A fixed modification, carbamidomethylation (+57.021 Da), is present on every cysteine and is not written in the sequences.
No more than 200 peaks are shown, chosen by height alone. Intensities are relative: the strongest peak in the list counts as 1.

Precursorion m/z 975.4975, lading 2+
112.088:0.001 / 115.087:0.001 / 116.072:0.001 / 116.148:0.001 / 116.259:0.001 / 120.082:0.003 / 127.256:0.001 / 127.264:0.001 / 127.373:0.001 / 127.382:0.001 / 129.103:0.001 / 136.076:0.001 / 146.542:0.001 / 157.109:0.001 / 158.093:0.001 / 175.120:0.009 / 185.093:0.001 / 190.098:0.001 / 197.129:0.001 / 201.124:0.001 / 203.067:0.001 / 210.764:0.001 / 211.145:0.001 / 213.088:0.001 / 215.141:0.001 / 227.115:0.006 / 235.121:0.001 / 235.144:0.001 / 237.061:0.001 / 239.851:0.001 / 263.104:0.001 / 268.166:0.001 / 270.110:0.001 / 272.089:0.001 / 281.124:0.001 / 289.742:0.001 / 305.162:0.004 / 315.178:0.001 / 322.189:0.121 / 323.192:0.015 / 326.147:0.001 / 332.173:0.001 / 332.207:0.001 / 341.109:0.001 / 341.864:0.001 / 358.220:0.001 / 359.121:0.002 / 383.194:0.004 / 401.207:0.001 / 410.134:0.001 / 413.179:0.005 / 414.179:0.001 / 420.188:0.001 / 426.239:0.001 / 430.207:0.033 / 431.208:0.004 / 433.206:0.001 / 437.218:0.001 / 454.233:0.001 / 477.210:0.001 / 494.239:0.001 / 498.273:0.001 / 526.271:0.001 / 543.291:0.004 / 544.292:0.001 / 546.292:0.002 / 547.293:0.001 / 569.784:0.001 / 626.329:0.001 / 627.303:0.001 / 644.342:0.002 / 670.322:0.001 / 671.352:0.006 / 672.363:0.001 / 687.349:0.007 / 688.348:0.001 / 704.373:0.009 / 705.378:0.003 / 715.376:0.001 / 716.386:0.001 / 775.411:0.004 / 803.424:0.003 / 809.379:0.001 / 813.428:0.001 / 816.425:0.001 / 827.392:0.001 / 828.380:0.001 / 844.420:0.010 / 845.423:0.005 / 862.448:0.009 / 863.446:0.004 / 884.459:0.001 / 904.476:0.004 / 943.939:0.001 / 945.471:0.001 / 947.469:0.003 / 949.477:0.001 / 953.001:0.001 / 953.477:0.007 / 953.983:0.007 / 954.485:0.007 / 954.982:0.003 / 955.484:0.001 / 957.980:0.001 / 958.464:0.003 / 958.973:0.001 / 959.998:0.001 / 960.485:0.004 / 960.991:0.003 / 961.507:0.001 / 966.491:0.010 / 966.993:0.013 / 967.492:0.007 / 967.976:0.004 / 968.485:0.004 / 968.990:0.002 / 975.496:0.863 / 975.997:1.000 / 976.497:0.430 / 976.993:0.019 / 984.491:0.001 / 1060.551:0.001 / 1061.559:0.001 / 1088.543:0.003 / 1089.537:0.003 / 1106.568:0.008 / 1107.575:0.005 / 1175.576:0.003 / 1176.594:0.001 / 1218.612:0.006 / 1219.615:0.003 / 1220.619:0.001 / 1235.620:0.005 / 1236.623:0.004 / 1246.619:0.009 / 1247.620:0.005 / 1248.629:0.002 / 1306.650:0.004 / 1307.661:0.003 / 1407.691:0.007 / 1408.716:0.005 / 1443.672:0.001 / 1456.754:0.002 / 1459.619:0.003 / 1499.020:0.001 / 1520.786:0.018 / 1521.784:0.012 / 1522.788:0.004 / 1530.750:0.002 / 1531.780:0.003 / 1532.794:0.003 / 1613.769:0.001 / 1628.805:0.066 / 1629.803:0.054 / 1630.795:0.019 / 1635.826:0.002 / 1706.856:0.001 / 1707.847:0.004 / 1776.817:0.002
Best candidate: SRADLTAEMISAPLGDFR 99%
Modified residues: none
Formula: C83H136N24O28S
Theoretical neutral mass: 1948.9677 Da
Explained intensity: 95%
From protein: Cdc42 effector protein 4 (CDC42EP4, Q9H3Q1)
Position in protein: 18-35
Fragment ions: 112.088 [Imm-R-NH3] | 120.082 [Imm-F] | 157.109 [y1-H2O+] | 158.093 [y1-NH3+] | 175.120 [y1+] | 197.129 [int. LT-H2O] | 201.124 [int. IS] | 211.145 [int. PL] | 215.141 [int. LT] | 227.115 [b2-NH3+] | 263.104 [int. DF] | 268.166 [int. PLG] | 305.162 [y2-NH3+] | 315.178 [b3+] | 322.189 [y2+] | 323.192 [y2+ iso1] | 383.194 [int. PLGD] | 401.207 [int. ADLT] | 413.179 [b4-NH3+] | 414.179 [b4-NH3+ iso1] | 420.188 [y3-NH3+] | 430.207 [b4+] | 431.208 [b4+ iso1] | 437.218 [y3+] | 477.210 [y4-NH3+] | 494.239 [y4+] | 526.271 [b5-NH3+] | 543.291 [b5+] | 544.292 [b5+ iso1] | 626.329 [b6-H2O+] | 644.342 [b6+] | 687.349 [y6-NH3+] | 688.348 [y6-NH3+ iso1] | 704.373 [y6+] | 705.378 [y6+ iso1] | 715.376 [b7+] | 775.411 [y7+] | 816.425 [a8+] | 827.392 [b8-NH3+] | 844.420 [b8+] | 845.423 [b8+ iso1] | 862.448 [y8+] | 863.446 [y8+ iso1] | 966.491 [prec-H2O++] | 966.993 [prec-NH3++] | 967.492 [prec-NH3++ iso1] | 975.496 [prec++] | 975.997 [prec++ iso1] | 976.497 [prec++ iso2] | 976.993 [prec++ iso3] | 1060.551 [a10+] | 1061.559 [a10+ iso1] | 1088.543 [b10+] | 1089.537 [y10-NH3+] | 1106.568 [y10+] | 1107.575 [y10+ iso1] | 1175.576 [b11+] | 1235.620 [y11+] | 1236.623 [y11+ iso1] | 1246.619 [b12+] | 1247.620 [b12+ iso1] | 1248.629 [b12+ iso2] | 1306.650 [y12+] | 1307.661 [y12+ iso1] | 1407.691 [y13+] | 1456.754 [b14+] | 1520.786 [y14+] | 1521.784 [y14+ iso1] | 1522.788 [y14+ iso2] | 1628.805 [b16+] | 1629.803 [b16+ iso1] | 1630.795 [b16+ iso2] | 1635.826 [y15+] | 1706.856 [y16+]

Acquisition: The sample derives from Homo sapiens. Digestion protease: trypsin. How were the ions fragmented? By HCD.